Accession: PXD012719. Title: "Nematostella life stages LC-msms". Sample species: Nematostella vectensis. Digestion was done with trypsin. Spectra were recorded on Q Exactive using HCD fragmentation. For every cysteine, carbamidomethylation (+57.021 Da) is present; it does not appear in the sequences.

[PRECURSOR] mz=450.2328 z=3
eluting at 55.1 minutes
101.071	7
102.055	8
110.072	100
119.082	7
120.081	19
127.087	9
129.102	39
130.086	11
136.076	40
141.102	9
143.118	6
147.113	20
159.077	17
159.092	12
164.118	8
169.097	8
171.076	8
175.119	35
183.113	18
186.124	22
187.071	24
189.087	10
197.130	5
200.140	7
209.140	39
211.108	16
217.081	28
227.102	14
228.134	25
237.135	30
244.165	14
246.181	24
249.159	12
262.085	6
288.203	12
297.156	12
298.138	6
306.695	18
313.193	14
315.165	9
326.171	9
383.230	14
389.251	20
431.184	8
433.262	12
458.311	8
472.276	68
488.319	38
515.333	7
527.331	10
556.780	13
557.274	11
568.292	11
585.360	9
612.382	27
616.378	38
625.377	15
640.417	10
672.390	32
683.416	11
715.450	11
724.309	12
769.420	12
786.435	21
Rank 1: HVGDWEHVTIR
Match confidence: 90%
Next best: none close
PTMs: none; Elemental formula: C60H89N19O17; Precursor error: +6.1 ppm; Intensity explained: 33%; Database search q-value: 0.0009; Protein: Uncharacterized protein (NEMVEDRAFT_v1g56592, A7RN60); Protein positions: 39-49; Order not shown by the fragments: H1-V2, G3-W5
Peak identities: 175.119 -> y1, 288.203 -> y2, 389.251 -> y3, 488.319 -> y4, 625.377 -> y5, 313.193 -> y5++, 556.780 -> y9++, 237.135 -> b2, 298.138 -> b5++, 724.309 -> b6, 431.184 -> b7++, 186.124 -> y3-H2O++, 209.140 -> a2, 102.055 -> E immonium, 110.072 -> H immonium, 159.092 -> W immonium